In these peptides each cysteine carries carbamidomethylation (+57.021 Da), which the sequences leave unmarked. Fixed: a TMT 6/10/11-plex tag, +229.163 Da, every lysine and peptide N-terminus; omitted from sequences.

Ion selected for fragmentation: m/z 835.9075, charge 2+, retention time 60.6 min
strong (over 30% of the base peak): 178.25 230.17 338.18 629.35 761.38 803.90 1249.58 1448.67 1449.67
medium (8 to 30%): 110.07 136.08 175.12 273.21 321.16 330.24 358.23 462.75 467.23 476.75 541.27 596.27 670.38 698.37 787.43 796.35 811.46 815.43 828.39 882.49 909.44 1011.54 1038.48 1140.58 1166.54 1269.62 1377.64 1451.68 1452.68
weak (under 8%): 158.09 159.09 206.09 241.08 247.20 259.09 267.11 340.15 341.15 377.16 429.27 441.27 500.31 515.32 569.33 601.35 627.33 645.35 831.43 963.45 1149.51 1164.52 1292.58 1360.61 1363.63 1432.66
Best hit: QM(ox)QELAEEEYR (confidence 99%)
Molecular formula: C67[13C]4H112N17[15N]O26S
Monoisotopic mass: 1669.7820 Da
Cleavages seen: 9 of 10
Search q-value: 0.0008
Species: Desulfitobacterium hafniense
Observed mass: 1669.800 Da
Ions assigned: 136.08 is imm. Y, 158.09 is y1-17, 175.12 is y1, 230.17 is whole tag, 321.16 is y2-17, 330.24 is a1, 338.18 is y2, 358.23 is b1, 441.27 is b2-64, 467.23 is y3, 569.33 is b3-64, 596.27 is y4, 698.37 is b4-64, 796.35 is y6, 803.90 is prec-64(2+), 811.46 is b5-64, 882.49 is b6-64, 909.44 is y7, 1011.54 is b7-64, 1038.48 is y8, 1140.58 is b8-64, 1149.51 is y9-17, 1166.54 is y9, 1249.58 is y10-64, 1269.62 is b9-64

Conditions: Sample origin: Desulfitobacterium hafniense DCB-2. Sample conditions: strain: DCB-2; material: cells; extract: OFF-Gel peptide fraction; fraction: 01. Proteins were proteolysed with trypsin. Fragmentation: HCD; instrument: Orbitrap Fusion Lumos.